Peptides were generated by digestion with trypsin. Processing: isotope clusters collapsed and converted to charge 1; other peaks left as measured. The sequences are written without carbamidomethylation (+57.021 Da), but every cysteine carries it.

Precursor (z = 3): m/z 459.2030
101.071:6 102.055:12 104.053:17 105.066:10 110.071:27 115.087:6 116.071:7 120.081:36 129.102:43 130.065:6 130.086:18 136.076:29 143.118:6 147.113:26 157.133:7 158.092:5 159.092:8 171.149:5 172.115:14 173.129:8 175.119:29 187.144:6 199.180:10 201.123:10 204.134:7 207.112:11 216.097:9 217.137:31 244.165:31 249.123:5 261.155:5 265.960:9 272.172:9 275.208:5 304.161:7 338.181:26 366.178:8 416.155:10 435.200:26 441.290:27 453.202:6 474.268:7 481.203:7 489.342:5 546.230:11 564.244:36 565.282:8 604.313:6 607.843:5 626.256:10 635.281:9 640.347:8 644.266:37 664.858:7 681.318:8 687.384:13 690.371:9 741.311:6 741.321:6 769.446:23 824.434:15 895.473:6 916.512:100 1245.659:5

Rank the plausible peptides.
YDHLDPAEMER - 0.99

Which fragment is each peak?
Imm-E (102.06); Imm-M (104.05); Imm-H (110.07); Imm-Y (136.08); y1-NH3 (158.09); y1 (175.12); y2 (304.16); internal DHL (366.18); b3 (416.16); y3 (435.20); parent-H2O^3 (453.20); internal DHLD (481.20); y4-H2O (546.23); y4 (564.24); b5-H2O (626.26); y5 (635.28); b5 (644.27); b6 (741.32)

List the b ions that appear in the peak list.
b3, b5 and b6.

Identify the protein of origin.
Heat shock 70 kDa protein 4L (Hspa4l, P48722), residues 726 to 736.

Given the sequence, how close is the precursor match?
The m/z should be 459.2031 in theory, so the error is -0.2 ppm.

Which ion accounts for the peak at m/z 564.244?
Ion y4 is the peak at m/z 564.244: the last 4 residues (EMER), charge 1+.